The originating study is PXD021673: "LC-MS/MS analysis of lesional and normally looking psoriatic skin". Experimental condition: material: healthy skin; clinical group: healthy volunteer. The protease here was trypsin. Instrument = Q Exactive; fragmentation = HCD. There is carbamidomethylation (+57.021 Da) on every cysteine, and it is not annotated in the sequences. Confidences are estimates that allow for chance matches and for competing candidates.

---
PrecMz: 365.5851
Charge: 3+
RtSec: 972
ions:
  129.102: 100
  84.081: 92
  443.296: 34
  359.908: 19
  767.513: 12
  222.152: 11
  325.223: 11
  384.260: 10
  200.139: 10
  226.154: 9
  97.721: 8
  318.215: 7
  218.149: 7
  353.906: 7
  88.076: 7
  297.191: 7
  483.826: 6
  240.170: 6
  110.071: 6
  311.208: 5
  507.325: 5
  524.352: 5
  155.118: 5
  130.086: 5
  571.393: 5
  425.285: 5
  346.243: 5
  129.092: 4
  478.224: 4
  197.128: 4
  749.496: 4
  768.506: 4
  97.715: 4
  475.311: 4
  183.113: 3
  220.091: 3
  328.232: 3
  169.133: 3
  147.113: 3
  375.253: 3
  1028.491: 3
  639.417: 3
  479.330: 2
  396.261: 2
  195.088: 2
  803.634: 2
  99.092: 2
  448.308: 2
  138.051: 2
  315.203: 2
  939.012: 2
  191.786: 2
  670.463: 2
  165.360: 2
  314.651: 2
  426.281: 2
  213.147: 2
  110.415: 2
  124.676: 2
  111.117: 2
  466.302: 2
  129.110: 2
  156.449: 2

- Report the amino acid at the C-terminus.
  Lysine (K)

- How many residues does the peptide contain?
  Number of residues: 10.

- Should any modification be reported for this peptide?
  No.

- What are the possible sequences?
  KAKPVKPKAK
Certainty: high
Also possible: none

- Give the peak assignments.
  - K-NH3 immonium, 84.081
- y1-H2O+, 129.102
- y1-NH3+, 130.086
- y1+, 147.113
- b2-NH3+, 183.113
- b2+, 200.139
- b4++, 213.147
- y2+, 218.149
- y4++, 222.152
- internal AKP, 297.191
- b3-NH3+, 311.208
- b6-NH3++, 318.215
- internal KPV, 325.223
- b3+, 328.232
- y3+, 346.243
- parent-NH3+++, 359.908
- b7++, 375.253
- y7++, 384.260
- internal AKPV, 396.261
- b4+, 425.285
- y4+, 443.296
- y8++, 448.308
- b9-NH3++, 466.302
- y9-NH3++, 475.311
- y9++, 483.826
- b5-NH3+, 507.325
- b5+, 524.352
- y5+, 571.393
- y6+, 670.463
- b7+, 749.496
- y7+, 767.513

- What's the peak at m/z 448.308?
  At m/z 448.308 the ion is y8++, which denotes the last 8 residues (KPVKPKAK), charge 2+.